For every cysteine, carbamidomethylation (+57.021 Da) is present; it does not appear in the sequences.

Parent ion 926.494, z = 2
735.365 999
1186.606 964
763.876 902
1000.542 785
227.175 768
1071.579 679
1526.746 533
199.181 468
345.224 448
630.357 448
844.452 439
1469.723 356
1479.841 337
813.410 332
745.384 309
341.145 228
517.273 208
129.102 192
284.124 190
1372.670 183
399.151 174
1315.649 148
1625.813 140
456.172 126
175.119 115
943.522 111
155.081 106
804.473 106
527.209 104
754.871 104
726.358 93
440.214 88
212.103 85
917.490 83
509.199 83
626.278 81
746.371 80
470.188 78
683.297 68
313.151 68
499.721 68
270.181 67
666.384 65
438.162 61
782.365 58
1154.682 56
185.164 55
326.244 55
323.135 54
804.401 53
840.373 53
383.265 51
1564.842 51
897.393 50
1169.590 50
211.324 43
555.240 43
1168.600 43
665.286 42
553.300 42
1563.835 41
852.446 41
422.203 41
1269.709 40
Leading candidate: ILVGPGEN[Deamidated]AGVVDLGDGLR - 99%
Modified residues: deamidation on N8 | Molecular formula: C80H134N22O28 | Monoisotopic mass: 1850.9738 Da | Backbone bonds with an ion: 15 of 18 | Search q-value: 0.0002 | Protein: Phosphoribosylformylglycinamidine synthase subunit PurL (purL, P72644) | Residues: 66-84
Peak labels:
- 155.081: int. GP
- 175.119: y1
- 199.181: a2
- 212.103: int. GPG
- 227.175: b2
- 270.181: int. LVG
- 284.124: int. PGE
- 326.244: b3
- 341.145: int. GPGE
- 345.224: y3
- 383.265: b4
- 399.151: int. PGEN[Deamidated]
- 470.188: int. PGEN[Deamidated]A
- 517.273: y5
- 527.209: int. PGEN[Deamidated]AG
- 630.357: y6
- 666.384: b7
- 726.358: y15-18^2
- 735.365: y15^2
- 745.384: y7
- 754.871: y16-18^2
- 763.876: y16^2
- 804.401: y17-18^2
- 813.410: y17^2
- 844.452: y8
- 852.446: b9
- 917.490: p-18^2
- 943.522: y9
- 1000.542: y10
- 1071.579: y11
- 1168.600: y12-18
- 1169.590: y12-17
- 1186.606: y12
- 1315.649: y13
- 1372.670: y14
- 1469.723: y15
- 1526.746: y16
- 1625.813: y17

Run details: Origin (species): Synechocystis sp. PCC 6803 substr. GT-I. Sample conditions: strain: PCC 6803 substrain GT-I; material: cells; medium: BG-11; setting: turbidostat photobioreactor, artificial day-night light regime, 7% CO2. enzyme=trypsin. Instrument and fragmentation method: Q Exactive HF, HCD.